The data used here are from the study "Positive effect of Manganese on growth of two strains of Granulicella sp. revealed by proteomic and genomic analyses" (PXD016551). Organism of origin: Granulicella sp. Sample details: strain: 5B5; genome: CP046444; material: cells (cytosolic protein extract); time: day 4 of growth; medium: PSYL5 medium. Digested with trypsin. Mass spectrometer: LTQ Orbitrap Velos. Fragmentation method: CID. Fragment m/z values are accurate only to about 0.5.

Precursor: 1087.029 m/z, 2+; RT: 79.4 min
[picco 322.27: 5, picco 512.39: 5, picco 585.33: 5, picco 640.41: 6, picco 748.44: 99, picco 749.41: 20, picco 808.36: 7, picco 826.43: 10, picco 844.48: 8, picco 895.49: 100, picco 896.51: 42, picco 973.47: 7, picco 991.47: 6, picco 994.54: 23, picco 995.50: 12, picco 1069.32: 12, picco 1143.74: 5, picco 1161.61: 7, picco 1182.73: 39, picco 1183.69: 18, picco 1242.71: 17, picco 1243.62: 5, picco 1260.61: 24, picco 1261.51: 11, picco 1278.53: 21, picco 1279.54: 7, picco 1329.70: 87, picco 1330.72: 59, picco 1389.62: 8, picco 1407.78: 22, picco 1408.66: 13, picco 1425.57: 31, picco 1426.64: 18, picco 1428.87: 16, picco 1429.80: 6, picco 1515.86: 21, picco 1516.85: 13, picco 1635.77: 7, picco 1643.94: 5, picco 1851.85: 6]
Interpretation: EDN(+0.98)GLQSVFTSVFPITDFR (fairly high, 90%)
Mods: deamidation on N3; Molecular formula: C98H145N23O33; Calculated monoisotopic mass: 2172.0375 Da; Share of listed intensity explained: 91%; Bond coverage: 10 of 18; Protein match: DNA-directed RNA polymerase subunit beta (rpoB, A0A4Q0T5U3); Precursor neutral mass: 2172.043 Da; Stretches of unproven order: E1-L5, T10-S11, P14-I15, T16-D17, F18-R19
What each peak is: 322.27: y(2); 748.44: y(6); 895.49: y(7); 994.54: y(8); 1182.73: y(10); 1329.70: y(11); 1428.87: y(12); 1515.86: y(13); 1643.94: y(14); 844.48: b(8); 991.47: b(9); 1278.53: b(12); 1425.57: b(13); 1635.77: b(15); 1851.85: b(17); 512.39: b(5)-18; 640.41: b(6)-18; 826.43: b(8)-18; 973.47: b(9)-18; 1161.61: b(11)-18; 1260.61: b(12)-18; 1407.78: b(13)-18; 749.41: y(6) 13C; 896.51: y(7) 13C; 995.50: y(8) 13C; 1183.69: y(10) 13C; 1261.51: b(12)-18 13C; 1279.54: b(12) 13C; 1330.72: y(11) 13C; 1426.64: b(13) 13C; 1429.80: y(12) 13C; 1516.85: y(13) 13C